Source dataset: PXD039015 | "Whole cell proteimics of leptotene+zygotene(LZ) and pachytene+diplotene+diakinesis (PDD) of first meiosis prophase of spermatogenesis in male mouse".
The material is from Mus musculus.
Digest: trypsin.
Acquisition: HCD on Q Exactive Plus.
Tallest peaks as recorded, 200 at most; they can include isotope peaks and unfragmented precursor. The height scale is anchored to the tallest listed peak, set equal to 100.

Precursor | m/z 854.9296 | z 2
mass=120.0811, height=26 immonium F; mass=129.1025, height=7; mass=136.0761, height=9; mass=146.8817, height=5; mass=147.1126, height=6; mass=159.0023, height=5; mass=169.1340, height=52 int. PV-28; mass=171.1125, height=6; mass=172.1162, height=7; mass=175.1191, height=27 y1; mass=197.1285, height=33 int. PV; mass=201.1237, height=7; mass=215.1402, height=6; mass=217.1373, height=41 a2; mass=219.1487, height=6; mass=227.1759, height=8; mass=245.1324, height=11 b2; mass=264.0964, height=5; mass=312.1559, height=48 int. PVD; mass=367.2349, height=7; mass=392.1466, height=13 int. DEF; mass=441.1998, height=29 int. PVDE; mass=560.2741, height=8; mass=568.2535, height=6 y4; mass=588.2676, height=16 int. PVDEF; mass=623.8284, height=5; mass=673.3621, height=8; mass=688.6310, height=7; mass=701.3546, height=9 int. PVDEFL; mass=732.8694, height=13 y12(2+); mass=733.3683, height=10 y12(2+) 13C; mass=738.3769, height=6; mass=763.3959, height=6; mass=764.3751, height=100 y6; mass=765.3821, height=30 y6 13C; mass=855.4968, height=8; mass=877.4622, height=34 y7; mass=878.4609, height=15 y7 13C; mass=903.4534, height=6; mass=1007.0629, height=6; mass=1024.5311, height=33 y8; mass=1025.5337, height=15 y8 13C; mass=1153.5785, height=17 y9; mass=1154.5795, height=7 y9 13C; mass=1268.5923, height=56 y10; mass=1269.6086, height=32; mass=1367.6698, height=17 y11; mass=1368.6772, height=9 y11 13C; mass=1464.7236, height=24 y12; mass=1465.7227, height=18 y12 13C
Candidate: MLPVDEFLPVMFDR [99%]
Mods: none
Formula: C79H121N17O21S2
Calculated mass: 1707.8364 Da
Error: +4.8 ppm
Share of listed intensity explained: 80%
Bonds covered: 9 of 13
Protein match: Inactive glycosyltransferase 25 family member 3 (Cercam, A3KGW5)
Position in protein: 493-506